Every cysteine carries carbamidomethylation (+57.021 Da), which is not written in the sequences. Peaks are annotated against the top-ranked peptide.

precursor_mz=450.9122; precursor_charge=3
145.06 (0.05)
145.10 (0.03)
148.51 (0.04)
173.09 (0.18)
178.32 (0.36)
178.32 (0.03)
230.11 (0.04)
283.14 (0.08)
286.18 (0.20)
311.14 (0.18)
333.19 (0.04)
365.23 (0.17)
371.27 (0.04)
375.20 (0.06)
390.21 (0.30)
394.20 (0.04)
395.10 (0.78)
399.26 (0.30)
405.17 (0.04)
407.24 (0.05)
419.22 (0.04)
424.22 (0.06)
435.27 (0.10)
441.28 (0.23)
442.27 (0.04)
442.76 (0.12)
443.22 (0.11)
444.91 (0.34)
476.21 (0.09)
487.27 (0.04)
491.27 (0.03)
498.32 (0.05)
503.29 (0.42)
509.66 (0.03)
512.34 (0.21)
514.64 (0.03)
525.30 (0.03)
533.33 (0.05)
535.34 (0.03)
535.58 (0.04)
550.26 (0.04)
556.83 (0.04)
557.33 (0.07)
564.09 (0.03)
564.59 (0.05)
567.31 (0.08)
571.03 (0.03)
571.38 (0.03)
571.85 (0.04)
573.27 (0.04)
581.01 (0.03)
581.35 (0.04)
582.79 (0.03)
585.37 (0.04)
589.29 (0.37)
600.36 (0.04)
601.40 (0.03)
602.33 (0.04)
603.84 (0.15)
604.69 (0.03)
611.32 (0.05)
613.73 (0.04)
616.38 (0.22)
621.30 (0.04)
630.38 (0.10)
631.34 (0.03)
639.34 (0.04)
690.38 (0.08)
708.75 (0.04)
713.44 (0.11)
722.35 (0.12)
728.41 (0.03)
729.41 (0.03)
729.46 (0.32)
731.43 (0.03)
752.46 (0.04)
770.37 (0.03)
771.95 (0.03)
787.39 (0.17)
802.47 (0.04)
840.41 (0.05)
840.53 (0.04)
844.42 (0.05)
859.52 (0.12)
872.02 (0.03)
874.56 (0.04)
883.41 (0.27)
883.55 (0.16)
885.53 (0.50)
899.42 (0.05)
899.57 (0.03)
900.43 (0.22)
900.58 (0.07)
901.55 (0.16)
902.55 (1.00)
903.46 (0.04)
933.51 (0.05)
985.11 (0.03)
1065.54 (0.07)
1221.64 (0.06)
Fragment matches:
b2	145.06
c5	419.22
p-18^3	444.91
c6	550.26
z10^2	567.31
y11^2	603.84
c12^2	611.32
c7	621.30
z5	630.38
z12^2	639.34
c8	722.35
z6	731.43
z7	802.47
z8	933.51
c11	1065.54
c12	1221.64
ID: GSGTVMATFPVRK, probable
Modified residues: none; Molecular formula: C59H99N17O17S; Monoisotopic mass: 1349.7126 Da; Precursor error: +1.6 ppm; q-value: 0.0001; Residues whose order the peaks leave open: T4-V5, F9-V11

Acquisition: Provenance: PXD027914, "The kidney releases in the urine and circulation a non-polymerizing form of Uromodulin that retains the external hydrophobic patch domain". The sample: organism: Homo sapiens; method: Orbitrap Fusion Lumos, trypsin digest, EThcD. The proteins had been digested by trypsin. How were the ions fragmented? By EThcD.